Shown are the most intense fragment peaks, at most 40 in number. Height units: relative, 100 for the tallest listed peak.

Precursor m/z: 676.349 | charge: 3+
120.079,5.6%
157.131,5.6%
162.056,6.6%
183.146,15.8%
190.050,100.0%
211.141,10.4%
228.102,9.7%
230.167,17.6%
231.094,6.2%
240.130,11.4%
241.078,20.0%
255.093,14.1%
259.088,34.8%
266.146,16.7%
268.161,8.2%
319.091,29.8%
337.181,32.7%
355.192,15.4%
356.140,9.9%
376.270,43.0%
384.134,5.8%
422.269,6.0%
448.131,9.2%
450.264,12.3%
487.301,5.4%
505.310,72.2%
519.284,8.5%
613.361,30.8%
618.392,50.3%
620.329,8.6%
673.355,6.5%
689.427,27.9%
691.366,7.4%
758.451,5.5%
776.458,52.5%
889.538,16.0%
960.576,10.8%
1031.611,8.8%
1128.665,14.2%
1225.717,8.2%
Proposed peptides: {"[Acetyl]-M[Oxidation]EEPLGSPPAALSALEK[TMT6plex]": 0.99}
Modifications: acetylation on the N-terminus, oxidation on M1 and a TMT 6/10/11-plex tag on K17
Calculated mass: 2026.0495 Da
Explained intensity: 93%
Bond coverage: 13 of 16
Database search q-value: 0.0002
Protein's organism: Mus musculus
Observed mass: 2026.025 Da
Identified fragments:
b1 190.050
y2 505.310
y5 776.458
y3 618.392
y1 376.270
EE internal 259.088
PPAA internal 337.181
y10^2+ 613.361
b2 319.091
y4 689.427
EE-18 internal 241.078
tag ion 230.167
PPA internal 266.146
y6 889.538
PL-28 internal 183.146
PLGS internal 355.192
y9 1128.665
b2-64 255.093
PPAAL internal 450.264
PAA internal 240.130
y7 960.576
PL internal 211.141
EEP internal 356.140
b3 448.131
y8 1031.611
y10 1225.717
PLG internal 268.161
a1 162.056
EE-28 internal 231.094
b3-64 384.134
y5-18 758.451
y2-18 487.301

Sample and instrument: Sample source (organism): Mus musculus. Conditions of this sample: run type: fraction series; material: striatum; mixed conditions: vehicle + L-dopa and sitagliptin + L-dopa; fraction: fraction 11. For digestion, trypsin was used. Instrument: Orbitrap Exploris 240 (fragmentation by HCD).